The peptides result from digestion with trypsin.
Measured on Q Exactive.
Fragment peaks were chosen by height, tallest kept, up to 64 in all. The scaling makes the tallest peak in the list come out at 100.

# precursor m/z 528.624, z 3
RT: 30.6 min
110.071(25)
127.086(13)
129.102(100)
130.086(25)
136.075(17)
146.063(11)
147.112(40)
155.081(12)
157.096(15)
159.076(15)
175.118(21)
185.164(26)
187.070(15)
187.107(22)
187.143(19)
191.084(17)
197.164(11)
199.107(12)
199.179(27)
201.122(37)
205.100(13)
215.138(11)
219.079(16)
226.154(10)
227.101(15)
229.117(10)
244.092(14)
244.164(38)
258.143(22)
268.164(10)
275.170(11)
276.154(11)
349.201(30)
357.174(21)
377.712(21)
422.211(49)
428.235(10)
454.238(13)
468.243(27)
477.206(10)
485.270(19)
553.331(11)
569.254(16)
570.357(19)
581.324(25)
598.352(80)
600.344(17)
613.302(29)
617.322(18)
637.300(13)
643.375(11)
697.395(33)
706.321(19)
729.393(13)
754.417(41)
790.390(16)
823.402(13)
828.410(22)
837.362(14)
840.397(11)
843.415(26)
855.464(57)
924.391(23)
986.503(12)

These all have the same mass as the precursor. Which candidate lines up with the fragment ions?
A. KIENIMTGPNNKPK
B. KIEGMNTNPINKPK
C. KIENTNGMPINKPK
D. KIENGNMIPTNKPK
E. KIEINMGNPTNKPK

The answer is A. Count of matched b and y ions: 13 for A, 2 for B, 3 for C, 3 for D and 7 for E.

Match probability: 99%
Peak identities:
  129.102 y1-H2O
  598.352 b5
  855.464 y8
  754.417 y7
  147.112 y1
  244.164 y2
  697.395 y6
  349.201 y6++
  468.243 b4-NH3
  130.086 y1-NH3
  581.324 b5-NH3
  377.712 y7++
  357.174 internal IEN
  570.357 a5
  485.270 b4
  600.344 y5
  729.393 b6
  454.238 internal PNNK
  986.503 y9
  428.235 y8++
  226.154 y2-H2O